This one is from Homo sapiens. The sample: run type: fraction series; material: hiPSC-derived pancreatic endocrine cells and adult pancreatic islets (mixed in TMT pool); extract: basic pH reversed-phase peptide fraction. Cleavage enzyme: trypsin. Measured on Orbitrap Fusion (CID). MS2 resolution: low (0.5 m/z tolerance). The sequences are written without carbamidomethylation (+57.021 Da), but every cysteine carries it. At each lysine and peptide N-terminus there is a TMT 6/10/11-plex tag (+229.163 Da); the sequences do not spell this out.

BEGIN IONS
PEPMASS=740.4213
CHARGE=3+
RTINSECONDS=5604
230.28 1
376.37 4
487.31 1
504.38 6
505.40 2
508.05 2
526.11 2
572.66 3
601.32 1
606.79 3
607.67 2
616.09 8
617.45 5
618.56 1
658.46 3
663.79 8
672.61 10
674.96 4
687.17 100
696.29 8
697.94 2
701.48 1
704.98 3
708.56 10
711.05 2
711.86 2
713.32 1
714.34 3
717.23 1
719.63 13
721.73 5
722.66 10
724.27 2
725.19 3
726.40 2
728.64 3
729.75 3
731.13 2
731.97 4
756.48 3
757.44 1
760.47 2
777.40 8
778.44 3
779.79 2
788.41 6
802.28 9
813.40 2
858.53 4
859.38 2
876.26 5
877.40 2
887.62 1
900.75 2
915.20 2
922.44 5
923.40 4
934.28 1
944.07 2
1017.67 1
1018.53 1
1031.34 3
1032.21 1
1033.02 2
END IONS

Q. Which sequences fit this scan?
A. RSEVLAEESIVCLQK (confidence 0.99)

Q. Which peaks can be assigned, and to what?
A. 376.37 (y1); 504.38 (y2); 505.40 (y2+i); 616.09 (b9(2+)); 617.45 (y3); 618.56 (y3+i); 663.79 (b10-H2O(2+) or b10-NH3(2+)); 672.61 (b10(2+)); 777.40 (y4); 778.44 (y4+i); 802.28 (b12(2+)); 922.44 (b14(2+))

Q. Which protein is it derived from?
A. Protein regulator of cytokinesis 1 (PRC1, O43663), residues 3 to 17.

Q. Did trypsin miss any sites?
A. Missed cleavages: 1; C-terminal to R1.

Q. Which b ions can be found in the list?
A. b9, b10, b12 and b14.